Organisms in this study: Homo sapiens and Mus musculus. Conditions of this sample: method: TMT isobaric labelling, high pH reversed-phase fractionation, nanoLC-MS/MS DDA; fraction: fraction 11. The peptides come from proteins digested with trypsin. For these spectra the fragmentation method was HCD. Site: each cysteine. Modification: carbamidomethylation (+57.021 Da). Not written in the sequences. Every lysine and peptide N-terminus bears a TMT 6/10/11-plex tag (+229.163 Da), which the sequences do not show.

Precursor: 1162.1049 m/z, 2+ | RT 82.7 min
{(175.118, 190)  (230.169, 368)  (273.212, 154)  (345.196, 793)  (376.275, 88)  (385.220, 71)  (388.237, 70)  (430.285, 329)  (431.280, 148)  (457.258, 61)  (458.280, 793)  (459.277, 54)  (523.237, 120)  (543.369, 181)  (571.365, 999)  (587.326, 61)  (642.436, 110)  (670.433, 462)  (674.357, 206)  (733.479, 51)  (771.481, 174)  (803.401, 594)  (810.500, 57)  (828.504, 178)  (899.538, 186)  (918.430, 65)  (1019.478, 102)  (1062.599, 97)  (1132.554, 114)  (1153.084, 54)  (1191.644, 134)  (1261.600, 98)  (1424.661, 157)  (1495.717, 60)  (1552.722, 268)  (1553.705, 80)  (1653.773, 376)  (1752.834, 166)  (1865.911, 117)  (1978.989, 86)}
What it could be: {"DLLVTGAYEITDQ[Deamidated]SGGAGGLR": 0.99}
Precursor error: +2.0 ppm | Cleavages seen: 16 of 20 | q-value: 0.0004 | Measured neutral mass: 2322.195 Da | Residues whose order the peaks leave open: G15-G18, G19-L20
Annotated peaks:
{(175.118, 190) [y1]  (230.169, 368) [tag ion]  (273.212, 154) [?]  (345.196, 793) [b1]  (376.275, 88) [?]  (385.220, 71) [y4-NH3]  (388.237, 70) [?]  (430.285, 329) [a2]  (431.280, 148) [?]  (457.258, 61) [?]  (458.280, 793) [b2]  (459.277, 54) [?]  (523.237, 120) [?]  (543.369, 181) [a3]  (571.365, 999) [b3]  (587.326, 61) [y7]  (642.436, 110) [a4]  (670.433, 462) [b4]  (674.357, 206) [y8]  (733.479, 51) [?]  (771.481, 174) [b5]  (803.401, 594) [y9]  (810.500, 57) [b6-H2O]  (828.504, 178) [b6]  (899.538, 186) [b7]  (918.430, 65) [y10]  (1019.478, 102) [y11]  (1062.599, 97) [b8]  (1132.554, 114) [y12]  (1153.084, 54) [p-H2O 2+]  (1191.644, 134) [b9]  (1261.600, 98) [y13]  (1424.661, 157) [y14]  (1495.717, 60) [?]  (1552.722, 268) [y16]  (1553.705, 80) [?]  (1653.773, 376) [y17]  (1752.834, 166) [y18]  (1865.911, 117) [y19]  (1978.989, 86) [b18]}